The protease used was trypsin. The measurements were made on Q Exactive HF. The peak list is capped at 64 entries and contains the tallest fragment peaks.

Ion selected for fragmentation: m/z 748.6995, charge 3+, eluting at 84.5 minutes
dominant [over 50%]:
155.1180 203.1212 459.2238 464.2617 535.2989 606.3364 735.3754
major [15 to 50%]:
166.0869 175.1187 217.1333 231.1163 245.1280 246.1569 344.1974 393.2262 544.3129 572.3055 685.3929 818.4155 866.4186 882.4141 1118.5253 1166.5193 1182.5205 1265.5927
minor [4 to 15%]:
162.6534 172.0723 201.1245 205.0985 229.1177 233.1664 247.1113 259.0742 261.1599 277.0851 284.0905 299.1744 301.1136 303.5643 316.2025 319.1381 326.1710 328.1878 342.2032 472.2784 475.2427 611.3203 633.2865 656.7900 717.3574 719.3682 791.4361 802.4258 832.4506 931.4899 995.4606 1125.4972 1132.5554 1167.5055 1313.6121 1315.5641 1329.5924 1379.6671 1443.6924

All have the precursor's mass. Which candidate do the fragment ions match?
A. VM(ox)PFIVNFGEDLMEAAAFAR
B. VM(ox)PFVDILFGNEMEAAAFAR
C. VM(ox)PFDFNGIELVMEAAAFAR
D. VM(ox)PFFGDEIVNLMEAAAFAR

The answer is B.

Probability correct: 0.85
Next best: VMPFVDILFGNEM(ox)EAAAFAR (prob. 0.10)
Ion assignments under the best match:
y1 175.1187
y2 246.1569
y3 393.2262
y4 464.2617
y5 535.2989
y6 606.3364
y7 735.3754
y8 866.4186
y9 995.4606
y11 1166.5193
y12 1313.6121
b2 247.1113
b7 818.4155
b8 931.4899
y7-H2O 717.3574
GNE internal 301.1136
FGN internal 319.1381
VDI internal 328.1878
DIL internal 342.2032
PFV internal 344.1974
PFVD internal 459.2238
PFVDI internal 572.3055
PFVDIL internal 685.3929